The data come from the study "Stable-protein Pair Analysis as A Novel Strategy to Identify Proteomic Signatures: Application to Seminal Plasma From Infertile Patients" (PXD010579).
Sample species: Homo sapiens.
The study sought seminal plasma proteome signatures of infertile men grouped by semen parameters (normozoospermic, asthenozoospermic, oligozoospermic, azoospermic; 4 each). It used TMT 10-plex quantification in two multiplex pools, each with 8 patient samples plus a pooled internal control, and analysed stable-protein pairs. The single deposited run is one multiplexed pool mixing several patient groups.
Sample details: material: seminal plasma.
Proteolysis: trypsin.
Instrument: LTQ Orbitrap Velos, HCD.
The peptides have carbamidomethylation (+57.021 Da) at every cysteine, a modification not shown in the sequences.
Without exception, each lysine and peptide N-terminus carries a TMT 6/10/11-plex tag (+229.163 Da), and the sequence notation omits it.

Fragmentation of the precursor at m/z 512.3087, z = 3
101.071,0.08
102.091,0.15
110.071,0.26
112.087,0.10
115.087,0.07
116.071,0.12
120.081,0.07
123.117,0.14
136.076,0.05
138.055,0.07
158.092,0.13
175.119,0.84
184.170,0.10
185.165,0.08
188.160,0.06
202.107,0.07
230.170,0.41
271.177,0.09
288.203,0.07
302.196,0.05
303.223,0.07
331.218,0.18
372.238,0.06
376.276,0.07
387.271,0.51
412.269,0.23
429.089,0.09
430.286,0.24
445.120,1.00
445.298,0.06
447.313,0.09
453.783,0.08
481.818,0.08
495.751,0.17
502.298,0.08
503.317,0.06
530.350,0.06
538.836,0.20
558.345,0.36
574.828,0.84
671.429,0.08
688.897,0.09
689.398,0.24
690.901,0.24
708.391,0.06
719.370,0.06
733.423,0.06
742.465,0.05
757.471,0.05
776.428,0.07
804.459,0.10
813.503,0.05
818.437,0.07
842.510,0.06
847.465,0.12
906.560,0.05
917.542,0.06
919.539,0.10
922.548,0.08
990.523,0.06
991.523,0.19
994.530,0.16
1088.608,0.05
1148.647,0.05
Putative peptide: TVQIAAVVDVIR and a sodium ion in place of a proton (+21.982 Da), position not fixed by the fragments
Match probability: 0.90
Runners-up: nothing close
Organism: Homo sapiens
Ion assignments: y1 175.12 | y2 288.20 | y3 387.27 | b1 331.22 | b2 430.29 | b3 558.35 | b4 671.43 | b5 742.47 | b6 813.50 | b9 1148.65 | y1-NH3 158.09 | y2-NH3 271.18 | y7-NH3 776.43 | y8-NH3 847.47 | y10-NH3 1088.61 | a1 303.22 | a3 530.35 | imm Q 101.07 | imm R-NH3 112.09 | whole tag 230.17